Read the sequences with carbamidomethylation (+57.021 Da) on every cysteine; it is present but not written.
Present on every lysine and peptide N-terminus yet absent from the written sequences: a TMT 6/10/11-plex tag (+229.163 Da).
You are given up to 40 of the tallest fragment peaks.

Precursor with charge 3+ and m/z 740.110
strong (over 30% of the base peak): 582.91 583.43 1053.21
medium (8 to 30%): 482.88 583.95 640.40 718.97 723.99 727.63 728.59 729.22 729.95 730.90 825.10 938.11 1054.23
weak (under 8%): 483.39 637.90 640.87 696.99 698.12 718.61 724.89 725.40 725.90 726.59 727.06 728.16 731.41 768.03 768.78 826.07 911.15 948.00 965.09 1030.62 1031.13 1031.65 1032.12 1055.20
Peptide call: LGLLAAGLDSLPTEPLRPR
Match confidence: 90%
Modified residues: only the fixed ones | Molecular formula: C97[13C]4H173N26[15N]O28 | Matched intensity: 44% | From protein: EMILIN-3 (EMILIN3, Q9NT22) | Location: 703-721 | Organism: Homo sapiens | Observed mass: 2217.308 Da
Assigned peaks:
482.88: y8^2
582.91: y10^2
640.40: y11^2
825.10: b7
1053.21: b9
826.07: b7 13C
1054.23: b9 13C

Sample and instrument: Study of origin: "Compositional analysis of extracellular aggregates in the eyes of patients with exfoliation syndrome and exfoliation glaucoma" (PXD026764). Material from Homo sapiens was analysed. Experimental condition: material: lens capsule; fraction: 35% acetonitrile elution step. Digestion of the proteins employed trypsin. The mass spectrometer used was Orbitrap Fusion, with CID as the fragmentation method. Fragments were measured at unit resolution, so match them within 0.5 m/z.